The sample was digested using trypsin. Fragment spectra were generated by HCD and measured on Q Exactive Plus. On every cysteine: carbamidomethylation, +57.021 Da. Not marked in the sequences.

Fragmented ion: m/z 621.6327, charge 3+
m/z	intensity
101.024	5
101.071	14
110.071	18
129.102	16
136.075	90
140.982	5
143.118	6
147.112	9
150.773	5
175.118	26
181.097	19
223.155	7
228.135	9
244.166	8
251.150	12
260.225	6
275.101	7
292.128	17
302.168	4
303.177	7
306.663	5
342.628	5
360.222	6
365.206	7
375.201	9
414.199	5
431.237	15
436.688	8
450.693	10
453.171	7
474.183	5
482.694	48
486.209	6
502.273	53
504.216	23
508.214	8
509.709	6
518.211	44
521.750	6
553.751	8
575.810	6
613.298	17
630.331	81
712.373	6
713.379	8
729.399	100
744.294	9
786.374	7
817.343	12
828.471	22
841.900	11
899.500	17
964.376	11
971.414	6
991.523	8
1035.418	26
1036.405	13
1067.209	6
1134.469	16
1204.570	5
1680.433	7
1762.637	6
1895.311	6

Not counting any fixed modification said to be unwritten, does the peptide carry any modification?
Yes. Modification entry: oxidation on M8.

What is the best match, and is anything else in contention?
YQETHSAM(+15.99)AVVQAQQR, near certain

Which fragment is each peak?
imm(Q) 101.07
imm(H) 110.07
imm(Y) 136.08
y1 175.12
VQ internal 228.14
b2-NH3 275.10
b2 292.13
y2 303.18
y6²⁺ 365.21
y3 431.24
b8-NH3²⁺ 474.18
b8²⁺ 482.69
y4 502.27
b9²⁺ 518.21
y5-NH3 613.30
y5 630.33
y6-NH3 712.37
y6 729.40
y14²⁺ 786.37
b7 817.34
y7 828.47
y15-NH3²⁺ 841.90
y8 899.50
b8 964.38
b9-CH4SO 971.41
b9 1035.42
b10 1134.47

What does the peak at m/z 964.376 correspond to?
Ion b8 is the peak at m/z 964.376: the first 8 residues (YQETHSAM), charge 1+.

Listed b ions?
b2, b7, b8, b9 and b10.